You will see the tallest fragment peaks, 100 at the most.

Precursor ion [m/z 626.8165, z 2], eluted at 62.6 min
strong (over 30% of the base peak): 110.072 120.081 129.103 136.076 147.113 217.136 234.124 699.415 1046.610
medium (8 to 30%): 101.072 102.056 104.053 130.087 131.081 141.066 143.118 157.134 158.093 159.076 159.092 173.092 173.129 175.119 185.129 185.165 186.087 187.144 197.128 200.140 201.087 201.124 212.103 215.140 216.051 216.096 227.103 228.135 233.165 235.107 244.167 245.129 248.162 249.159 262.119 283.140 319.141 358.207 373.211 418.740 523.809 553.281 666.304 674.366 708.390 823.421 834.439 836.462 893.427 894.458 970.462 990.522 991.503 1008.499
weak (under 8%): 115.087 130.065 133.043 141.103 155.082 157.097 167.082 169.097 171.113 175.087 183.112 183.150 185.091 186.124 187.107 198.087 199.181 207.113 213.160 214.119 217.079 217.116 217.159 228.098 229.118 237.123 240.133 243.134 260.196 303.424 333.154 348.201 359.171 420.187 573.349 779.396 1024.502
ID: FPNADFAEITK (almost certain, 99%)
Elemental formula: C58H85N13O18
Monoisotopic mass: 1251.6136 Da
Precursor error: +3.9 ppm
Share of listed intensity explained: 26%
Bonds covered: 7 of 10
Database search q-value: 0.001
From protein: Albumin (Alb, P07724)
Taxon: Mus musculus
Residues whose order the peaks leave open: F6-I9
Fragment ions: E immonium 102.056, F immonium 120.081, y1-H2O 129.103, y1-NH3 130.087, y1 147.113, a2 217.136, b2 245.129, y2 248.162, PNA internal 283.140, b3 359.171, y10²⁺ 553.281, y6 708.390, y7 823.421, y8 894.458, y9 1008.499

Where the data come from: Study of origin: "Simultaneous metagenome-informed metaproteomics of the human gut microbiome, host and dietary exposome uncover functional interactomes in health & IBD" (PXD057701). Species listed for the study: Homo sapiens and Mus musculus. Protein digestion was performed with trypsin. Peptide fragmentation: HCD.